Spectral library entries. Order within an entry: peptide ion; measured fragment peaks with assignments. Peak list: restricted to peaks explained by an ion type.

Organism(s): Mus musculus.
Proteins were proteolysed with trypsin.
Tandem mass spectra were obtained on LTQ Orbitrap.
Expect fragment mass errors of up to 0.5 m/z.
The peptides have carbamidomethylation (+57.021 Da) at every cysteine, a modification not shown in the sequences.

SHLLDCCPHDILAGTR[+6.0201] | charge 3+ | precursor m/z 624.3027
225.19(13) b2
320.19(3) b3-H2O
338.21(12) b3
410.29(3) y4
451.21(3) b4
493.60(3) y9^2
523.52(4) y5
566.30(8) b5
567.30(2) b5 13C
573.56(2) y10^2
595.58(7) y15^3
609.30(3) b10-H2O^2
636.57(5) y6
653.54(29) y11^2
710.91(17) y12^2
751.37(3) y7
767.60(63) y13^2
824.20(100) y14^2
985.46(8) y9
Estimated confidence: almost certain

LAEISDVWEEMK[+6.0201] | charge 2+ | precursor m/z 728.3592
284.08(11) y2
314.24(16) b3
395.26(17) y3-H2O
413.21(7) y3
542.24(9) y4
611.31(7) b6-H2O
636.41(17) y10^2
710.35(100) b7-H2O or y5-H2O
719.48(32) precursor-H2O^2
914.30(12) b8
942.58(10) y7
1029.51(29) y8
1043.29(12) b9
1142.74(17) y9
1172.45(7) b10
Estimated confidence: almost certain

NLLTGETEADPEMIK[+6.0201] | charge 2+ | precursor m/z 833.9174
379.30(50) y3-H2O
442.20(20) b4
623.21(58) y5
628.43(22) b6
720.51(34) y13^2
738.25(44) y6
809.28(48) y7
824.77(41) precursor-H2O^2
911.38(15) b9-H2O
929.28(41) b9
938.51(52) y8
1044.36(39) b10
1168.68(31) y10
1225.40(40) y11
1226.37(14) y11 13C
1326.73(100) y12
1401.32(14) b13
1439.56(20) y13
1514.33(10) b14
Estimated confidence: almost certain

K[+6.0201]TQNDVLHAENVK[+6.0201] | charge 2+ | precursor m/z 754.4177
566.39(14) y5
593.19(13) b5
678.60(96) b12^2 or y12-H2O^2
687.45(86) y12^2
692.39(14) b6
703.35(25) y6
745.21(100) precursor-H2O^2
805.53(15) b7
816.45(11) y7
915.45(31) y8
942.46(23) b8
1142.76(17) b10
1143.62(7) b10 13C
1144.62(7) y10
1256.50(9) b11
1272.51(7) y11
Estimated confidence: almost certain